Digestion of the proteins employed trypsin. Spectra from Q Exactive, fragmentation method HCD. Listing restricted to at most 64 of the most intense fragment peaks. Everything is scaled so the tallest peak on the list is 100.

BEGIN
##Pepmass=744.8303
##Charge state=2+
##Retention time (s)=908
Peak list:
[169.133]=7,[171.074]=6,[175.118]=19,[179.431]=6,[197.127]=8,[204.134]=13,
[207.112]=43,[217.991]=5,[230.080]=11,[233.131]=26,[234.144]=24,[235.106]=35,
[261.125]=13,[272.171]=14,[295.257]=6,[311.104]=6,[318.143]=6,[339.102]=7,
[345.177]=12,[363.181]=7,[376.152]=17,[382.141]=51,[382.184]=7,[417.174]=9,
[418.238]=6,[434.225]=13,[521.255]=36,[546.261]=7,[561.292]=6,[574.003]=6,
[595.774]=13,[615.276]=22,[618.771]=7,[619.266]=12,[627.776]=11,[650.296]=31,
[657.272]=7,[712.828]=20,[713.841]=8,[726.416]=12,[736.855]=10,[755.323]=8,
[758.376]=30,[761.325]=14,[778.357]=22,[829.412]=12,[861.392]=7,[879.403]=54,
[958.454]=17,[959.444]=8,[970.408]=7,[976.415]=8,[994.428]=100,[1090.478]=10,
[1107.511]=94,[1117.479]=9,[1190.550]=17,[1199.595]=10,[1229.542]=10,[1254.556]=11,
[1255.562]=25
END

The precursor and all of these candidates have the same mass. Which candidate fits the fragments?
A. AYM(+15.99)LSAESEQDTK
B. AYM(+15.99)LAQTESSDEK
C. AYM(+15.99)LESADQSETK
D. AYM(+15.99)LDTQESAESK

D, i.e. AYM(+15.99)LDTQESAESK.

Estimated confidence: high, 99%
Ion assignments:
y2	234.144
y4	434.225
y5	521.255
y6	650.296
y7	778.357
y8	879.403
y9	994.428
y10	1107.511
y11	1254.556
y11(2+)	627.776
b2	235.106
b3	382.141
y3-H2O	345.177
y7-NH3	761.325
y8-H2O	861.392
y9-H2O	976.415
y10-NH3	1090.478
y11-CH4SO	1190.550
y11-CH4SO(2+)	595.774
y11-H2O(2+)	618.771
y11-NH3(2+)	619.266
b3-CH4SO	318.143
a2	207.112
precursor-CH4SO(2+)	712.828
int(M(+15.99)L-CO)	233.131
int(M(+15.99)L)	261.125
int(YM(+15.99))	311.104
int(M(+15.99)LD)	376.152